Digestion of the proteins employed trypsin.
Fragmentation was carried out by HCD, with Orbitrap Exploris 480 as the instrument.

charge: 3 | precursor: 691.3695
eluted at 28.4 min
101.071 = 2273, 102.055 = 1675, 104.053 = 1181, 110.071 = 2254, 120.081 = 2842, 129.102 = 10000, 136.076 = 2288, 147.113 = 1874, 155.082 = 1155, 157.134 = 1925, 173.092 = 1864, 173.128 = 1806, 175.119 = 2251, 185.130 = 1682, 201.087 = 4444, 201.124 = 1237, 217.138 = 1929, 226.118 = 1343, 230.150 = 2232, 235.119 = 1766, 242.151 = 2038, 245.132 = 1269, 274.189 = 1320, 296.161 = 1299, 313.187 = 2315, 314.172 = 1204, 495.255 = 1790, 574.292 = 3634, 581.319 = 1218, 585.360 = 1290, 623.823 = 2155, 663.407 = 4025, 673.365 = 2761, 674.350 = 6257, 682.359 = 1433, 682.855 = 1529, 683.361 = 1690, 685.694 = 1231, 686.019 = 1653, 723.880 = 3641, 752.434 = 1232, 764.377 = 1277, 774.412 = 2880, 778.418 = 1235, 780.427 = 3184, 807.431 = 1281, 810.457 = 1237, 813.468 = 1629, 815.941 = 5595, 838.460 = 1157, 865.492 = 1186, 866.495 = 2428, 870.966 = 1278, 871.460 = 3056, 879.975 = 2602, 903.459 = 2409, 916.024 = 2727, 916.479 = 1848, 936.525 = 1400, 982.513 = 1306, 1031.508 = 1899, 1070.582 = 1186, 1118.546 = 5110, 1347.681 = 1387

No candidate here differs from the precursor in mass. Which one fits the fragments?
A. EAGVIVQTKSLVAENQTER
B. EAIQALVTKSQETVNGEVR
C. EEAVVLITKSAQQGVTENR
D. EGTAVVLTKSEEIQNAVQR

EAIQALVTKSQETVNGEVR, option B. Per candidate, the matched b and y ions number 3 for A, 18 for B, 1 for C and 1 for D.

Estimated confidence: near certain
Fragment ions:
101.071,immonium Q
102.055,a1
157.134,int(AI-CO)
173.092,a2
173.128,int(VT-CO)
175.119,y1
185.130,int(AI)
201.087,b2
201.124,int(VT)
230.150,int(TK)
242.151,int(IQ)
274.189,y2
296.161,b3-H2O
313.187,int(AIQ)
314.172,b3
495.255,b5-H2O
574.292,y5
623.823,y11²⁺
673.365,y6
674.350,y12²⁺
685.694,p-NH3³⁺
723.880,y13²⁺
774.412,y7
780.427,y14²⁺
807.431,y15-NH3²⁺
815.941,y15²⁺
870.966,y16-H2O²⁺
871.460,y16-NH3²⁺
879.975,y16²⁺
903.459,y8
936.525,y17²⁺
1031.508,y9
1118.546,y10
1347.681,y12